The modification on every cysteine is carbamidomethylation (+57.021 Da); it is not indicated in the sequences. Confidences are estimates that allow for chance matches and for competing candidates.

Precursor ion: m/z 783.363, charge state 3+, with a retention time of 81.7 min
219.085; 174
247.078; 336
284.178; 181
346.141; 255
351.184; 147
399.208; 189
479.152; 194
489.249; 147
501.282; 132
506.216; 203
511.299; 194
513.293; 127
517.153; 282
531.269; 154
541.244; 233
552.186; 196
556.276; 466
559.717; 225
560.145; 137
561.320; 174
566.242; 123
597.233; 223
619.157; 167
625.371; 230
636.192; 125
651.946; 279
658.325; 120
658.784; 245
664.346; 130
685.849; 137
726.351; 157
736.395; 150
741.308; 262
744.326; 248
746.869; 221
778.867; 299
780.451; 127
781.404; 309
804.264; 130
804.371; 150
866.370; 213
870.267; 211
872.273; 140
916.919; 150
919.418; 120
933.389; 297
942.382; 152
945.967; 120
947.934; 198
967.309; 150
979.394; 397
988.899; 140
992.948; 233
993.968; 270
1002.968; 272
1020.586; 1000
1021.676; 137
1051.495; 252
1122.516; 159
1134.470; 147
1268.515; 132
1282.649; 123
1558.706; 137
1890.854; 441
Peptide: DMVIGFECDCTPGLQLIDHK
Match probability: 0.90
Other contenders: none in contention
Elemental formula: C100H158N26O33S3; Monoisotopic mass: 2347.0647 Da; Cleavages seen: 7 of 19; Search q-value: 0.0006; Order taken from the database: D1-M2, I4-G5, F6-E7, C8-C10, P12-Q15, L16-K20
Matched peaks:
1020.586  y(9)
247.078  b(2)
778.867  y(13)^2
346.141  b(3)
1051.495  y(18)^2
992.948  y(17)-H2O^2
625.371  y(5)
561.320  y(10)^2
736.395  y(6)-NH3
916.919  y(15)^2

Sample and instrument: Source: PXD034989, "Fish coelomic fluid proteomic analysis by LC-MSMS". Protease used: trypsin. Run on timsTOF Pro.